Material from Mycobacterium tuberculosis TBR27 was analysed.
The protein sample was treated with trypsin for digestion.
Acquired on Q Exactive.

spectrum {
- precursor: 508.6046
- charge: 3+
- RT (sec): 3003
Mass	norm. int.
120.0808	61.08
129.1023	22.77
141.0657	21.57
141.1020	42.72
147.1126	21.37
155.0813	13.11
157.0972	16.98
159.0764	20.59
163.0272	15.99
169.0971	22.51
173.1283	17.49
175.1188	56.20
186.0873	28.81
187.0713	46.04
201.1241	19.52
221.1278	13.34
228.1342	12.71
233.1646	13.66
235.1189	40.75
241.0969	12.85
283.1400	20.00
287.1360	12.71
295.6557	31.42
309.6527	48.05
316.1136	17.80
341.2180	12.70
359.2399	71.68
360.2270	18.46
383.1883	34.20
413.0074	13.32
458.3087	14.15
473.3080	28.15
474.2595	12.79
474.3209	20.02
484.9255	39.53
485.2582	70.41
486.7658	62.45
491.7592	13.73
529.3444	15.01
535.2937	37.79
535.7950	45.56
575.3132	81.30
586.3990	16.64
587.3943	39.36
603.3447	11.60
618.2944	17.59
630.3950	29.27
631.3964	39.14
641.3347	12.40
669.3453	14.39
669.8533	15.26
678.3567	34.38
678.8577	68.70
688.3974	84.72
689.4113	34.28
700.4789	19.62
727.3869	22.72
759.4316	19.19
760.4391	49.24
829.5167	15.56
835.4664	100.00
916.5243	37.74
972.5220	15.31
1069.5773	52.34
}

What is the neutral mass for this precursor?
Applying (m/z − 1.00728) × 3 yields 1522.792 Da.

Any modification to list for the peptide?
No.

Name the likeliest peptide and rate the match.
APGQTPHFITDLAR (prob. 0.99)

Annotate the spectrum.
- y1+, 175.1188
- y3+, 359.2399
- y5+, 575.3132
- y6+, 688.3974
- y7+, 835.4664
- y8+, 972.5220
- y8++, 486.7658
- y9+, 1069.5773
- y9++, 535.2937
- y12++, 678.3567
- y13+++, 484.9255
- b2+, 169.0971
- y11-NH3++, 641.3347
- y12-H2O++, 669.3453
- a2+, 141.1020
- PGQ internal, 283.1400
- GQT internal, 287.1360
- PGQTPH internal, 618.2944
- imm(F), 120.0808
- y9++ iso1, 535.7950
- y12-H2O++ iso1, 669.8533
- y6+ iso1, 689.4113